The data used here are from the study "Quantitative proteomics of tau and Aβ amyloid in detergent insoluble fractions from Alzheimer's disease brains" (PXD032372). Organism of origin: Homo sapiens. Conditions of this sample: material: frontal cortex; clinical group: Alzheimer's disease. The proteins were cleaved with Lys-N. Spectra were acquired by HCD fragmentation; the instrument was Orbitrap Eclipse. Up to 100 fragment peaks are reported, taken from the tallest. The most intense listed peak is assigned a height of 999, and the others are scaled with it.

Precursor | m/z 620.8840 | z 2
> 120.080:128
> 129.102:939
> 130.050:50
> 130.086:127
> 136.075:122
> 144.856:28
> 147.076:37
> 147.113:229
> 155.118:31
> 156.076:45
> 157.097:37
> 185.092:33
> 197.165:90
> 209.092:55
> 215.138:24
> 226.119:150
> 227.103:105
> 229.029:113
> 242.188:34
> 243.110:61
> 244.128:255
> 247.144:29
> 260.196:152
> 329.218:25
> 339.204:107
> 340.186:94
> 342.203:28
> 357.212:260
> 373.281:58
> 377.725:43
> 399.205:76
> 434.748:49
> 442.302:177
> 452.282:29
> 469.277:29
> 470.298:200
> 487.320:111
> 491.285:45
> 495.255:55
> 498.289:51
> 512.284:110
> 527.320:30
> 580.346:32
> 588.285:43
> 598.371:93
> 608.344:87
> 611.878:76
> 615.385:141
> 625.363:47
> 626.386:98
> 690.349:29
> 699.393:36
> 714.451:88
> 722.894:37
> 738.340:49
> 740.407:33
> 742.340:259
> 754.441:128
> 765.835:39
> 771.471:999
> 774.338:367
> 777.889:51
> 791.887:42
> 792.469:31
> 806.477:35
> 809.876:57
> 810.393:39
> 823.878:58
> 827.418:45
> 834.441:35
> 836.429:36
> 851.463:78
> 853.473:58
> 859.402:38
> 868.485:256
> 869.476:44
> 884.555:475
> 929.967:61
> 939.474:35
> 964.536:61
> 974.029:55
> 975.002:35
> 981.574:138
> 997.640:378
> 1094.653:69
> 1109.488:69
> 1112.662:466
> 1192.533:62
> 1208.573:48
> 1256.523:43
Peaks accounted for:
* 147.113 = y_1 +K
* 260.196 = y_2 +L
* 373.281 = y_3 +L
* 487.320 = y_4 +N
* 615.385 = y_5 +Q
* 714.451 = y_6 +V
* 771.471 = y_7 +G
* 884.555 = y_8 +I
* 997.640 = y_9 +L
* 1112.662 = y_10 +D
* 244.128 = b_2 +KD
* 357.212 = b_3 +L
* 470.298 = b_4 +I
* 527.320 = b_5 +G
* 626.386 = b_6 +V
* 754.441 = b_7 +Q
* 377.725 = b_7 2+
* 868.485 = b_8 +N
* 434.748 = b_8 2+
* 981.574 = b_9 +L
* 491.285 = b_9 2+
* 1094.653 = b_10 +L
* 129.102 = y_1-H2O
* 130.086 = y_1-NH3
* 242.188 = y_2-H2O
* 226.119 = b_2-H2O
* 227.103 = b_2-NH3
* 339.204 = b_3-H2O
* 340.186 = b_3-NH3
* 452.282 = b_4-H2O
* 851.463 = b_8-NH3
* 964.536 = b_9-NH3
* 329.218 = a_3
* 442.302 = a_4
* 611.878 = precursor-H2O 2+
* 157.097 = GV internal
* 243.110 = QN internal
* 342.203 = DLI internal
* 469.277 = QNLL internal
Likeliest peptide: KDLIGVQNLLK
Probability: 99%
Modified residues: none
Molecular formula: C56H101N15O16
Monoisotopic mass: 1239.7551 Da
Error: -1.3 ppm
Explained intensity: 68%
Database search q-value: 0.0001
From protein: Spectrin alpha chain, non-erythrocytic 1 (SPTAN1, Q13813)
Protein positions: 814-824
Organism: Homo sapiens